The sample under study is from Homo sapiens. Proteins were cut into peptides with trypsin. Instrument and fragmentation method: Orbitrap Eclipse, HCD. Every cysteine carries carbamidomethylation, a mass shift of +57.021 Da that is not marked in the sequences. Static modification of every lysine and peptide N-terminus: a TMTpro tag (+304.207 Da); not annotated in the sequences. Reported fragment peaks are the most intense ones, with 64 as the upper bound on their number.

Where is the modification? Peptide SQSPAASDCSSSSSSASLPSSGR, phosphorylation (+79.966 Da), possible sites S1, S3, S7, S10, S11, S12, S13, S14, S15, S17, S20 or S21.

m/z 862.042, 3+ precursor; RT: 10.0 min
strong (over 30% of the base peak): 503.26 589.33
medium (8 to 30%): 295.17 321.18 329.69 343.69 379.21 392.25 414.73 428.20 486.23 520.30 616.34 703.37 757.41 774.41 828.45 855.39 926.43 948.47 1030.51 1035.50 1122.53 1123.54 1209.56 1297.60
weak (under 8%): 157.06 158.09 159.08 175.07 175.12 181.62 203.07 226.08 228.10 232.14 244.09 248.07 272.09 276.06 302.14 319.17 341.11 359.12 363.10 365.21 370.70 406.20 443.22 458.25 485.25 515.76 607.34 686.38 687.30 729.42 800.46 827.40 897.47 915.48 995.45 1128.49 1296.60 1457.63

The modification lies on S3, hence SQS[Phospho]PAASDCSSSSSSASLPSSGR. Supporting ion data: b1 at 392.25 and b2 at 520.30. Fit: S3, not S1. b3 at 687.30, b5 at 855.39 and b6 at 926.43 will fit S3 but will not fit S7. S3 accounts for b5 at 855.39, b6 at 926.43 and y14 at 1296.60, which S10 cannot do.

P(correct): 99%
Interpreted peaks:
* 157.06 = internal SS-H2O
* 158.09 = y1-NH3
* 159.08 = internal AS
* 175.07 = internal SS
* 175.12 = y1
* 203.07 = internal SD
* 232.14 = y2
* 248.07 = internal CS
* 276.06 = internal DC
* 302.14 = y3-NH3
* 319.17 = y3
* 363.10 = internal SDC
* 392.25 = b1
* 406.20 = y4
* 485.25 = y5-H2O
* 486.23 = y5-NH3
* 503.26 = y5
* 520.30 = b2
* 589.33 = b3-H3PO4
* 616.34 = y6
* 686.38 = b4-H3PO4
* 687.30 = b3
* 703.37 = y7
* 757.41 = b5-H3PO4
* 774.41 = y8
* 827.40 = a5
* 828.45 = b6-H3PO4
* 855.39 = b5
* 915.48 = b7-H3PO4
* 926.43 = b6
* 948.47 = y10
* 995.45 = b7-H2O
* 1030.51 = b8-H3PO4
* 1035.50 = y11
* 1122.53 = y12
* 1123.54 = y12 isotope
* 1128.49 = b8
* 1209.56 = y13
* 1296.60 = y14
* 1297.60 = y14 isotope